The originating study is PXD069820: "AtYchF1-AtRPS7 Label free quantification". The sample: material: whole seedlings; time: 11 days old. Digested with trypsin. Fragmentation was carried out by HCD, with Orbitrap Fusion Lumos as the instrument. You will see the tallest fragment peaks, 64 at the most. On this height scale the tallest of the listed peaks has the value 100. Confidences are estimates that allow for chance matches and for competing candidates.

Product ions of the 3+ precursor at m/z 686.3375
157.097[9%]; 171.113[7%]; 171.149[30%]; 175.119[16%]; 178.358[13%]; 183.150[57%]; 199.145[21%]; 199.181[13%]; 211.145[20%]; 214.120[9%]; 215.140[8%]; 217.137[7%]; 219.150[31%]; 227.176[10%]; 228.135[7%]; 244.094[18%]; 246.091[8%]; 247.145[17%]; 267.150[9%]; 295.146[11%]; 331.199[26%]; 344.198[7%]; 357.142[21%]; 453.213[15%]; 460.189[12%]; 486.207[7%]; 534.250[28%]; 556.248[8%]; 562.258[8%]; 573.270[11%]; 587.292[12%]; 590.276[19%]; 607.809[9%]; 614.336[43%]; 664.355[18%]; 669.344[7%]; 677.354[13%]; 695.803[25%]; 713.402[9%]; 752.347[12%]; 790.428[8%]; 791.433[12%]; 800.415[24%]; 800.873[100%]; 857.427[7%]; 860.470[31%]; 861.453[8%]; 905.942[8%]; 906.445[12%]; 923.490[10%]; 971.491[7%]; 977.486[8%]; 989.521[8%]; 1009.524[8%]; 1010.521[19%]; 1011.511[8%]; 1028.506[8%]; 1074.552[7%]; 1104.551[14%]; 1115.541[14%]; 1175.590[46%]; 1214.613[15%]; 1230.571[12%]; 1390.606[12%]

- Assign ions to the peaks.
  175.119 → y1
219.150 → a2
247.145 → b2
344.198 → b3
453.213 → y3
486.207 → int. PLC(cam)D
590.276 → y4
695.803 → y12++
752.347 → y13++
800.415 → y6
800.873 → y14++
857.427 → y15++
905.942 → y16++
906.445 → y16++ 13C
971.491 → y8
1011.511 → b9-H2O
1028.506 → y9
1115.541 → y10
1230.571 → y11
1390.606 → y12

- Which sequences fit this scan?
  VFPIPLC(cam)DSGGNPLHYDR
Assignment confidence: 0.99

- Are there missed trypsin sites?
  None were missed.

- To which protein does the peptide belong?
  (thale cress) hypothetical protein (AT9943_LOCUS14412, A0A7G2EYW1), residues 333 to 350 (not unique: other genes encoding it, 3).